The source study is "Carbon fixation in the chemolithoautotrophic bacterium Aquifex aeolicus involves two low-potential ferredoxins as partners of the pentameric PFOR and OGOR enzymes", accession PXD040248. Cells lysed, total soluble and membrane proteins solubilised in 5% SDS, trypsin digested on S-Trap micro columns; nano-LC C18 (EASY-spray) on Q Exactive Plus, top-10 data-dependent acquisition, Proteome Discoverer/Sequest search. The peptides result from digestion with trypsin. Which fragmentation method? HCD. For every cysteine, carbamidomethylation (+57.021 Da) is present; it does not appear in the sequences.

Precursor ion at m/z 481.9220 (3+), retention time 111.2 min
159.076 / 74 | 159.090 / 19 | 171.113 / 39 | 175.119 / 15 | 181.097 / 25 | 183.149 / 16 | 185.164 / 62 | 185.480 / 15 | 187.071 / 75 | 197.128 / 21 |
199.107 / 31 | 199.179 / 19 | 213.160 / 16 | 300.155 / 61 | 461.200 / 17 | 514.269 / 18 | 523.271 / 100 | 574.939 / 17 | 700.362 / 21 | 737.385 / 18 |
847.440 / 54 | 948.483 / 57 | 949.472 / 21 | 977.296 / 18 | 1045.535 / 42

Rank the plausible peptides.
GELVPTFDFYKK (confident)

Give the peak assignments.
700.36 y5
847.44 y6 +F
948.48 y7 +T
1045.54 y8 +P
523.27 y8++
187.07 b2 +GE
300.16 b3 +L
514.27 y8-H2O++
159.08 a2
171.11 internal-PT-CO
181.10 internal-PT-H2O
185.16 internal-LV-CO
197.13 internal-VP
199.11 internal-PT
213.16 internal-LV
461.20 internal-PTFD